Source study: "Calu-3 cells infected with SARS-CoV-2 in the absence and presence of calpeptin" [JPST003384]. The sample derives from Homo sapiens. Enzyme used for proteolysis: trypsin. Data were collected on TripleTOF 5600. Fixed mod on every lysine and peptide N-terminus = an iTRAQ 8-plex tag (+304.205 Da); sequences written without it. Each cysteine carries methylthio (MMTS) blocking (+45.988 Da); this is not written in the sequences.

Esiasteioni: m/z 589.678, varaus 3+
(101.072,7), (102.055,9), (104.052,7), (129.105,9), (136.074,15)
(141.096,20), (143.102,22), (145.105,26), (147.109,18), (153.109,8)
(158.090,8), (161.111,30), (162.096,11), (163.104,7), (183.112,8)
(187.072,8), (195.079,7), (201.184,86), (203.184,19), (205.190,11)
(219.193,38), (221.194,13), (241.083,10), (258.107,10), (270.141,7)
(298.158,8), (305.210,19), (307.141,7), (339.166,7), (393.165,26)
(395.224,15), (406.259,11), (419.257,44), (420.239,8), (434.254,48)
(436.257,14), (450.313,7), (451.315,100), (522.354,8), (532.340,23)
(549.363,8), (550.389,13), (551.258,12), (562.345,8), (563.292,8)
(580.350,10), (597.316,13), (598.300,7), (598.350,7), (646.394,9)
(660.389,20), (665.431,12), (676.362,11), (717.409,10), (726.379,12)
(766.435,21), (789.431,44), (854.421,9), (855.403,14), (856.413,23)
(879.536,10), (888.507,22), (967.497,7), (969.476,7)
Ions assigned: imm. Q = 101.072, imm. E = 102.055, whole tag = 305.210, b1 = 419.257, y1 = 451.315, b2 = 532.340, y2-H2O = 562.345, y2 = 580.350, b3 = 660.389, y4 = 766.435, b4 = 789.431, b5 = 888.507
Sequence: NLQEVLGEEK
Confidence: near certain
Lower-ranked matches: n/a
Matched intensity: 31% | Bonds covered: 8 of 9 | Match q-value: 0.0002 | Organism: Homo sapiens